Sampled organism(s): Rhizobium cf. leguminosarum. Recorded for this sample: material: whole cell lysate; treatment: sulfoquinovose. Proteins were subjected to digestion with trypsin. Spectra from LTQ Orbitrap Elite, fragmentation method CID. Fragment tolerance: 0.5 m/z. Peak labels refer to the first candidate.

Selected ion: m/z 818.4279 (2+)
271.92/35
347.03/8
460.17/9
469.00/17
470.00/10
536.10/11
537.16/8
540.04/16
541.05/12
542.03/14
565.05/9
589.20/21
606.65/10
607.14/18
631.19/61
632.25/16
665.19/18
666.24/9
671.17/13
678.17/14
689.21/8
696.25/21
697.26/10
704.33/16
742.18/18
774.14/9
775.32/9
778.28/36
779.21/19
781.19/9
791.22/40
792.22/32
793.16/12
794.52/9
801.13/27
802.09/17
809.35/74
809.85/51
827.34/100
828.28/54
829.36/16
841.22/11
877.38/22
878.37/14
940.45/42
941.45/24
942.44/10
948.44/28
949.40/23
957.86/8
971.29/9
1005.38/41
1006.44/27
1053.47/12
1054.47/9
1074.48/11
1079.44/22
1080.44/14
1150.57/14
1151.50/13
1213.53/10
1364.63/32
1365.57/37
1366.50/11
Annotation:
m/z 271.92: y2 +PR
m/z 631.19: y5 +PFD
m/z 827.34: y7 +PV
m/z 940.45: y8 +I
m/z 1053.47: y9 +I
m/z 696.25: b6
m/z 1005.38: b9 +IPV
m/z 1364.63: b12 +PFD
m/z 678.17: b6-18
m/z 1074.48: a10
m/z 632.25: y5+i
m/z 697.26: b6+i
m/z 828.28: y7+i
m/z 941.45: y8+i
m/z 1006.44: b9+i
m/z 1054.47: y9+i
Potential peptides:
  FGSQYIIPVPFDPR | fairly confident, 90%
Formula: C79H114N18O20; Calculated mass: 1634.8457 Da; Precursor error: -2.7 ppm; Explained intensity: 37%; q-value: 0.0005; Observed mass: 1634.841 Da; Stretches of unproven order: F1-Y5, P8-V9, P10-D12, P13-R14